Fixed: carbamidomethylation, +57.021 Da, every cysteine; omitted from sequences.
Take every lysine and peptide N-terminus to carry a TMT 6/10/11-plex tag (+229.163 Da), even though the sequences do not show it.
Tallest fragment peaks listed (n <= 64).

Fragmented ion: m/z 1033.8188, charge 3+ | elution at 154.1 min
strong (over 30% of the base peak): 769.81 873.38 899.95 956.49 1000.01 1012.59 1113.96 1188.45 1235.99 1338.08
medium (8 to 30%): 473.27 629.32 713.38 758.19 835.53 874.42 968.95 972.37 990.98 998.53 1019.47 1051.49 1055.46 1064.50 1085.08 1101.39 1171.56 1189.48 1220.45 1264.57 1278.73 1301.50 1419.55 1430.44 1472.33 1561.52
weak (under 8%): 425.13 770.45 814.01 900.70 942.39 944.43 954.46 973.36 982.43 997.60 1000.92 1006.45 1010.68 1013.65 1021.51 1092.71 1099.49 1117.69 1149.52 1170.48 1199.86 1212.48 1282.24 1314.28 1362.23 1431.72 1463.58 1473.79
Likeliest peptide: HGNTELTGQEELMEISEVDEGFYSR
Probability: 99%
Runners-up: none in contention
Modifications: only the fixed ones | Molecular formula: C129[13C]4H204N33[15N]O49S | Cleavages seen: 15 of 24 | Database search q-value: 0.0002 | Measured neutral mass: 3098.435 Da
Assignments:
* 425.13 = y3
* 629.32 = y5
* 713.38 = b11^2
* 758.19 = y6
* 769.81 = b12^2
* 835.53 = b13^2
* 873.38 = y7
* 874.42 = y7 isotope
* 899.95 = b14^2
* 956.49 = b15^2
* 972.37 = y8
* 973.36 = y8 isotope
* 982.43 = b7
* 990.98 = b16-H2O^2
* 1000.01 = b16^2
* 1021.51 = b8-H2O
* 1055.46 = b17-H2O^2
* 1064.50 = b17^2
* 1101.39 = y9
* 1113.96 = b18^2
* 1149.52 = b9-H2O
* 1170.48 = y10-H2O
* 1171.56 = b19^2
* 1188.45 = y10
* 1189.48 = y10 isotope
* 1235.99 = b20^2
* 1264.57 = b21^2
* 1301.50 = y11
* 1338.08 = b22^2
* 1419.55 = b23^2
* 1430.44 = y12
* 1463.58 = b24^2
* 1561.52 = y13

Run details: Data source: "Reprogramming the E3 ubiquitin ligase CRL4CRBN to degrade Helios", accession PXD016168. The sample comes from Homo sapiens. Recorded for this sample: run type: fraction series; strain: Jurkat; material: cells; health: T-cell acute lymphoblastic leukemia cell line; time: 4 hours; tmt channels: vehicle (DMSO) x3, ALV1 1 µM, ALV2 1 µM; fraction: 4. Proteolysis was carried out with trypsin. Recorded with CID fragmentation (instrument: Orbitrap Fusion Lumos). Fragment masses are of low resolution, good to about 0.5 m/z.